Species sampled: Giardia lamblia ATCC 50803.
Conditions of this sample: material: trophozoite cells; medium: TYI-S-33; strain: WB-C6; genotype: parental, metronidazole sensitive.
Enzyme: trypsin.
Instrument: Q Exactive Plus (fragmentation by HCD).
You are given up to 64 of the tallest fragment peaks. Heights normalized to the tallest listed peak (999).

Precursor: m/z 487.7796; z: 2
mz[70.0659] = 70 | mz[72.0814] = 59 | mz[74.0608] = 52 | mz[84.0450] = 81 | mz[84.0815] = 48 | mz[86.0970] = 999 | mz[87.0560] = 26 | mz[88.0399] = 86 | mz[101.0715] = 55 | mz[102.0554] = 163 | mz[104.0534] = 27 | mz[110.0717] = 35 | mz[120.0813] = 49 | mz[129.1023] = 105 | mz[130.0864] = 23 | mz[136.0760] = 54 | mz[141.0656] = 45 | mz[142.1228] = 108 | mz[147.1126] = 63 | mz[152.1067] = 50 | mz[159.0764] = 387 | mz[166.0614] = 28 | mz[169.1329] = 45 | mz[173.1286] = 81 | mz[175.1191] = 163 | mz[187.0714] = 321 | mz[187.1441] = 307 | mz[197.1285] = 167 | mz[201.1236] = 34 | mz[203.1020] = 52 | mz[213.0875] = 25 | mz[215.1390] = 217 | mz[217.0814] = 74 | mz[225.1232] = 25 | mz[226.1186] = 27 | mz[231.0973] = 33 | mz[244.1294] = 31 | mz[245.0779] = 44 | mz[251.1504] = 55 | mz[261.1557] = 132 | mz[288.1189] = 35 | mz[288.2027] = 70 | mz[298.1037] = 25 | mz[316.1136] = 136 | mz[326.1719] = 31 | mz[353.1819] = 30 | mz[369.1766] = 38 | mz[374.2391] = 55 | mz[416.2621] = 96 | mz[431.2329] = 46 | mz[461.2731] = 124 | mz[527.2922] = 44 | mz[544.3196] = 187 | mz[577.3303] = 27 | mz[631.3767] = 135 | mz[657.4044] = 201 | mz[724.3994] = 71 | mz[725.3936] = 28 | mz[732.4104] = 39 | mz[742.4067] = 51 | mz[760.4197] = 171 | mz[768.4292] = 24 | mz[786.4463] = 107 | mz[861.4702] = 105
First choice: LTEGISINK [0.99]
Calculated monoisotopic mass: 973.5444 Da
Precursor error: +0.2 ppm
Share of listed intensity explained: 65%
Backbone bonds with an ion: 7 of 8
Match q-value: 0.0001
Precursor neutral mass: 973.545 Da
Order not shown by the fragments: G4-I5
Assigned peaks: Imm-L/I 86.0970, internal EG-CO 159.0764, internal EG 187.0714, a2 187.1441, b2 215.1390, y7 760.4197, b2-H2O 197.1285, Imm-E 102.0554, y6 631.3767, y2 261.1557, y4 461.2731, y1-H2O 129.1023, y8 861.4702, internal IS-CO 173.1286, Imm-E-H2O 84.0450, y1 147.1126, y3 374.2391, Imm-T 74.0608, internal TE-CO 203.1020, y7-H2O 742.4067, Imm-K-NH3 84.0815, y8(2+) 431.2329, internal TEG 288.1189, internal IS 201.1236, internal TE 231.0973, y2-NH3 244.1294, b3-H2O 326.1719, Imm-N 87.0560, internal TE-H2O 213.0875, y1-NH3 130.0864